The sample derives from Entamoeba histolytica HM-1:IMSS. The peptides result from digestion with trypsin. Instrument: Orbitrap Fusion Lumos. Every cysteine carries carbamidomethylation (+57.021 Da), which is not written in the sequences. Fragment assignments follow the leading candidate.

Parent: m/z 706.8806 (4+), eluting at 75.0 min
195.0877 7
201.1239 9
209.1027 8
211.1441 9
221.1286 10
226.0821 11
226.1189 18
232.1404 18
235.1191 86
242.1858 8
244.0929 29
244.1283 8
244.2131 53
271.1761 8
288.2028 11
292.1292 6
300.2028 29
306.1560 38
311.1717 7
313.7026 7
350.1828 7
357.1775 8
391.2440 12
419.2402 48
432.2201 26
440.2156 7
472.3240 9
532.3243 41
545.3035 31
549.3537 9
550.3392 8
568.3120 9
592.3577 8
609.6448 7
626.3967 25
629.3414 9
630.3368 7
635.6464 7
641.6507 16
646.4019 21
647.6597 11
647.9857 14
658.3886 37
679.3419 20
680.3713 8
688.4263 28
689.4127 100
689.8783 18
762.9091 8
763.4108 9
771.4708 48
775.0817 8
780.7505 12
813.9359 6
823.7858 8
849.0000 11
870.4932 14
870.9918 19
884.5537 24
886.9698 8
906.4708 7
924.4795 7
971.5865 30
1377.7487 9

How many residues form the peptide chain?
A total of 25 residues.

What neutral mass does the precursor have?
M = (m/z − 1.00728) × 4 = 2823.493 Da.

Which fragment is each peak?
232.14 -> y2, 432.22 -> y4, 545.30 -> y5, 658.39 -> y6, 771.47 -> y7, 884.55 -> y8, 971.59 -> y9, 1377.75 -> y13, 762.91 -> y14++, 886.97 -> y16++, 780.75 -> y21+++, 244.09 -> b2, 357.18 -> b3, 924.48 -> b8, 647.66 -> b17+++, 680.37 -> y13-H2O++, 226.08 -> b2-H2O, 906.47 -> b8-H2O, 440.22 -> int(PQVD), 568.31 -> int(PQVDK), 763.41 -> y14++ iso1

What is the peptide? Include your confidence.
- ENIKPQVDKFTFPDGHSILLLAEGR - high

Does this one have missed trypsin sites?
1: after K9.

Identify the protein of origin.
Adenosylhomocysteinase (EHI_068250, C4LU18), residues 355 to 379.

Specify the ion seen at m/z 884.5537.
Peak m/z 884.5537 -> y8: the last 8 residues (ILLLAEGR), charge 1+.